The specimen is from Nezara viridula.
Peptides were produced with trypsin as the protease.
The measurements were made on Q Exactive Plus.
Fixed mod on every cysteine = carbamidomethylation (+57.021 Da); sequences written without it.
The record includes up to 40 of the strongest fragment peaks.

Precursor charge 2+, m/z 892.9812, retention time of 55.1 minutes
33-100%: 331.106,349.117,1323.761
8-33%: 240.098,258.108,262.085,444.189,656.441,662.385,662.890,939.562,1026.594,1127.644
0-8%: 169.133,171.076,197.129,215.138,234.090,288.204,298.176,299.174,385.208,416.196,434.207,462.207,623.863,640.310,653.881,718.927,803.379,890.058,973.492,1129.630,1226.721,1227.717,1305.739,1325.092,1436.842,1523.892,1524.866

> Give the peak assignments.
y2 +LR (288.204), y6 (656.441), y9 +PAD (939.562), y10 +S (1026.594), y11 +T (1127.644), y12 +V (1226.721), y13 +P (1323.761), y13^2 (662.385), y14 +L (1436.842), y14^2 (718.927), y15 +S (1523.892), b2 +TC (262.085), b3 +S (349.117), b4 +L (462.207), y13-18 (1305.739), y13-17^2 (653.881), b3-18 (331.106), b4-18 (444.189), b6-18 (640.310), a2 (234.090), a4 (434.207), int PV-28 (169.133), int PV (197.129), int SLP (298.176), int PVTS (385.208), y13^2 13C (662.890), y12 13C (1227.717)

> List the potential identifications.
TCSLPVTSPADLAALLR, probability 0.99

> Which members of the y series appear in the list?
y2, y6, y9, y10, y11, y12, y13, y14 and y15.

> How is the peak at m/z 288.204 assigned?
m/z 288.204 is identified as y2, representing the last 2 residues (LR), charge 1+.